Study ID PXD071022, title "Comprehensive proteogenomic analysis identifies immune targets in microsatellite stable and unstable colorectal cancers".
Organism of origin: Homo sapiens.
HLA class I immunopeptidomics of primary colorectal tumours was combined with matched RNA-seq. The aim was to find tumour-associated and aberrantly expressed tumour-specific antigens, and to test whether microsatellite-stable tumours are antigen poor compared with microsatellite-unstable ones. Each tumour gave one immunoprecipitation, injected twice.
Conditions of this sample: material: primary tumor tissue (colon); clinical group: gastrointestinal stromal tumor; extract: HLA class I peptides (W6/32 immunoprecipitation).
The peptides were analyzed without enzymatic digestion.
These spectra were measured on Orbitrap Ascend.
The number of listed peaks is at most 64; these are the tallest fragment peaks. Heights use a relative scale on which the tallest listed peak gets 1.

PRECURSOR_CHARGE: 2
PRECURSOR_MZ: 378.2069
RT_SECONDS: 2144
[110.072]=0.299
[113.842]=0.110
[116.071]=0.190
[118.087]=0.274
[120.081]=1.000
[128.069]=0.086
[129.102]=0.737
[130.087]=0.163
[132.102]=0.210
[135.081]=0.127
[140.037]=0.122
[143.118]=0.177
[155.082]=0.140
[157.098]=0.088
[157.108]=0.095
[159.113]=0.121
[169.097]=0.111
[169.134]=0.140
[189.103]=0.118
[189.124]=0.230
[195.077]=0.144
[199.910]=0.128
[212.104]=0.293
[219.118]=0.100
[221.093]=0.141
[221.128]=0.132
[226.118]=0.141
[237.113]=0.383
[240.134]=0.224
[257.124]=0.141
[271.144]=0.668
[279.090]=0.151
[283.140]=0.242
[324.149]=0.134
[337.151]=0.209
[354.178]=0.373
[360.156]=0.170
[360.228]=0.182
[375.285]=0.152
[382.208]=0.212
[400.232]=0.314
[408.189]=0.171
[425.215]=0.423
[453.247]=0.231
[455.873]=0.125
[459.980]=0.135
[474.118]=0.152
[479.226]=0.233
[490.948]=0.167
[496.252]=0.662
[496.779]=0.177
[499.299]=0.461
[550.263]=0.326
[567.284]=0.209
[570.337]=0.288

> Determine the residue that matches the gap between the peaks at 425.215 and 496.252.
The gap equals 71.037 and corresponds to alanine (A), which has a residue mass of 71.037.

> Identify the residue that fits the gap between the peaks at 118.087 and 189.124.
The two peaks differ by 71.037; this matches alanine (A), residue mass 71.037.

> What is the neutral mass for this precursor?
Computed: 754.399 Da. Method: (m/z − 1.00728) × 2.

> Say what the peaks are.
[(118.09, "y1 +V"), (189.12, "y2 +A"), (212.10, "b2 +NP"), (283.14, "b3 +A"), (354.18, "b4 +A"), (425.22, "b5 +A"), (496.25, "b6 +A"), (567.28, "b7 +A"), (195.08, "b2-NH3"), (337.15, "b4-NH3"), (408.19, "b5-NH3"), (479.23, "b6-NH3"), (550.26, "b7-NH3"), (240.13, "internal-PAA"), (382.21, "internal-PAAAA"), (453.25, "internal-PAAAAA")]

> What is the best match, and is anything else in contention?
NPAAAAAAV
ID confidence: almost certain, 99%
Competing matches: none

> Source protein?
Ubiquitin carboxyl-terminal hydrolase 11 (USP11, P51784), residues 50 to 58.

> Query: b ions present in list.
b2, b3, b4, b5, b6 and b7.